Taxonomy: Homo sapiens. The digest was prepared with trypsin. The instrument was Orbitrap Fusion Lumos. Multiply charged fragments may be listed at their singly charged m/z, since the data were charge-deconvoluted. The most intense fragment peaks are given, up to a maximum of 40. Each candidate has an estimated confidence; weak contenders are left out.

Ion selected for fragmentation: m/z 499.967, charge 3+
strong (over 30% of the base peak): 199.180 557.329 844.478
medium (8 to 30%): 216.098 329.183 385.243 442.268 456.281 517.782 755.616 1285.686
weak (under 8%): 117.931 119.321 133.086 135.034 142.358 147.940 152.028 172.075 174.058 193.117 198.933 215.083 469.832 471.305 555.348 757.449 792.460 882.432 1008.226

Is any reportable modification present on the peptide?
Yes, specifically a heavy SILAC label on R14.

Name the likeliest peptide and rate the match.
LISQIVSSITASLR[+10.0083]
How sure: 99%

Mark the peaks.
385.24: y3 +SLR[+10.0083] | 456.28: y4 +A | 557.33: y5 +T | 757.45: y7 +SI | 844.48: y8 +S | 442.27: b4 | 555.35: b5 +I | 199.18: a2 | 216.10: int(SQ) | 329.18: int(ISQ)

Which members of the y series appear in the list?
y3, y4, y5, y7 and y8.

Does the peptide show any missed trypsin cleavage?
Missed sites: 0.